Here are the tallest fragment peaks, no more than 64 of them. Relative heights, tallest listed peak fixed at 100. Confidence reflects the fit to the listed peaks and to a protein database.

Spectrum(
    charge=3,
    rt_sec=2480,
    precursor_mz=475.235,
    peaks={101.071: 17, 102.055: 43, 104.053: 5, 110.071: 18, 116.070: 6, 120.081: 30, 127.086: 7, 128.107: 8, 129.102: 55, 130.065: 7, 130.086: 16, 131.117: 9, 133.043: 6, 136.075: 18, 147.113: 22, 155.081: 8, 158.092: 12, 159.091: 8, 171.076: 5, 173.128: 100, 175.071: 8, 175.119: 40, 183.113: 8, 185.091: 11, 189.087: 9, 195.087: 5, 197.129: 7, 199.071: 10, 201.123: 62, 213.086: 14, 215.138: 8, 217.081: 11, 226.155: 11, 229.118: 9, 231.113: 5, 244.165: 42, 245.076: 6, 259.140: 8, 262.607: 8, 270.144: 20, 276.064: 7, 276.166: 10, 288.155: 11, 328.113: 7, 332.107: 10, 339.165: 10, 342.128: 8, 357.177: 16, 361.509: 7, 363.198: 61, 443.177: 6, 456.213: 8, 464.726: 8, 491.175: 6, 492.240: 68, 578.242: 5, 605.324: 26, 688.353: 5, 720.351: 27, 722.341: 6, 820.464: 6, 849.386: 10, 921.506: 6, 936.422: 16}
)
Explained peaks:
a2 173.128
y4 492.240
b2 201.123
y3 363.198
imm. E 102.055
y1 175.119
y6 720.351
y5 605.324
b3-18 270.144
y8 936.422
b4-18 357.177
y1-17 158.092
int(SE) 217.081
b3 288.155
int(SE-18) 199.071
int(SED) 332.107
y2 276.166
y7 849.386
int(ST) 189.087
int(DL) 229.118
int(SS) 175.071
b2-18 183.113
y2-17 259.140
int(ED) 245.076
int(ST-18) 171.076
Candidates, best first: {"TVSSLSEDLESTR": 0.99}
Elemental formula: C57H98N16O26
Share of listed intensity explained: 58%
Bond coverage: 10 of 12
From protein: Multimerin-1 (MMRN1, Q13201)
Location: 412-424
Neutral mass: 1422.683 Da
Residues the ladder does not order: T1-V2, S4-L5

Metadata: The material is from Homo sapiens. Experimental condition: clinical group: rheumatoid arthritis; material: CD8+ T cells; method: LC-MS/MS Q Exactive. Peptides were produced with trypsin as the protease. How were the ions fragmented? By HCD.